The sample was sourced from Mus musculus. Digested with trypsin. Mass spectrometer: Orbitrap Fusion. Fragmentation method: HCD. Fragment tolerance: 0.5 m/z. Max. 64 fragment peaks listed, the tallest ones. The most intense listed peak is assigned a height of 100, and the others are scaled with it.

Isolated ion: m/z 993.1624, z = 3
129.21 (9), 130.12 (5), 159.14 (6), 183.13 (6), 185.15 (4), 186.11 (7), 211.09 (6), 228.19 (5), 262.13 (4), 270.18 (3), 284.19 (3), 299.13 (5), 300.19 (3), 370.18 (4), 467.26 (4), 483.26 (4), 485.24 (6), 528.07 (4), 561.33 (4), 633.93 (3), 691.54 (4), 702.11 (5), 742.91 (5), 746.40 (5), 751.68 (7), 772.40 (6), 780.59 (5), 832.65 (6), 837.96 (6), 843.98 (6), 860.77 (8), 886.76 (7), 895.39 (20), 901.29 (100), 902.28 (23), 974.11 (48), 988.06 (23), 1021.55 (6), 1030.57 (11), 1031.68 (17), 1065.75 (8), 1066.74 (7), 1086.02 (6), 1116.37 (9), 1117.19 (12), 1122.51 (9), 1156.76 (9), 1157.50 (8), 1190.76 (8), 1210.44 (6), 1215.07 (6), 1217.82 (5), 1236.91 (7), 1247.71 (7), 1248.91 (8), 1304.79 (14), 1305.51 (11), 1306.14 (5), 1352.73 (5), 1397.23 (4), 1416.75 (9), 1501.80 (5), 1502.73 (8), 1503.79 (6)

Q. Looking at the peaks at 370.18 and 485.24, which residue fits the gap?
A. Peak-to-peak difference 115.06; matches aspartate (D), residue mass 115.03.

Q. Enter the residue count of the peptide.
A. It has 27 residues.

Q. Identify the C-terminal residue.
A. Residue: lysine (K).

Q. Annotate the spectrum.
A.
y2 +DK: 262.13
y4 +IW: 561.33
y14^2+: 832.65
y15^2+ +G: 860.77
y17^2+ +PE: 974.11
y18^2+ +I: 1030.57
y23^2+: 1304.79
y25^2+ +GK: 1397.23
b2 +AI: 185.15
b4 +GK: 370.18
b5 +D: 485.24
b7 +NF: 746.40
b10 +TAI: 1031.68
y1-H2O: 129.21
y18-H2O^2+: 1021.55
b5-H2O: 467.26
b9-NH3: 901.29
b21^2+ or y20^2+: 1116.37
immonium W: 159.14
b9-NH3 iso1: 902.28

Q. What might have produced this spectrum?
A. AIGKDNFTAIPEGTNGVEERMSVIWDK
Estimated probability: 0.99

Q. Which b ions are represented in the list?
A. b2, b4, b5, b7 and b10.